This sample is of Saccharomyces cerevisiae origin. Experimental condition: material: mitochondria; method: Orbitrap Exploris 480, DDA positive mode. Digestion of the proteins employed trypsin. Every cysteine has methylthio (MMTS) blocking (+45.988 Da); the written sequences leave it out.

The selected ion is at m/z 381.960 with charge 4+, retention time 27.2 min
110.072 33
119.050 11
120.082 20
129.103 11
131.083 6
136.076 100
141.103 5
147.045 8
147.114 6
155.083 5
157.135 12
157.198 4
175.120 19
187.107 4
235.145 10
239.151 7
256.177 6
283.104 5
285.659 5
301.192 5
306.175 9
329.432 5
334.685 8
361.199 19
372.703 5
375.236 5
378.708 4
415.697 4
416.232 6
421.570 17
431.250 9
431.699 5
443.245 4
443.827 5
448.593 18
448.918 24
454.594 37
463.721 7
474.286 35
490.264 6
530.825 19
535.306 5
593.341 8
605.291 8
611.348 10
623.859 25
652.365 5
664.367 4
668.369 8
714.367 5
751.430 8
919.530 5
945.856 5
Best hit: YVRPLNNGHLWR
Probability correct: 0.99
Alternative assignments: none
PTMs: none | Calculated mass: 1523.8110 Da | Intensity explained: 50% | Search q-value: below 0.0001 | Protein: Large ribosomal subunit protein uL16m (MRPL16, P38064) | Position in protein: 100-111 | Observed mass: 1523.811 Da | Order not shown by the fragments: R3-N7
Ions assigned:
110.072,imm H
136.076,imm Y
175.120,y1
235.145,a2
256.177,int(VR)
306.175,y4++
334.685,y5++
361.199,y2
421.570,y10+++
454.594,y11+++
474.286,y3
611.348,y4
668.369,y5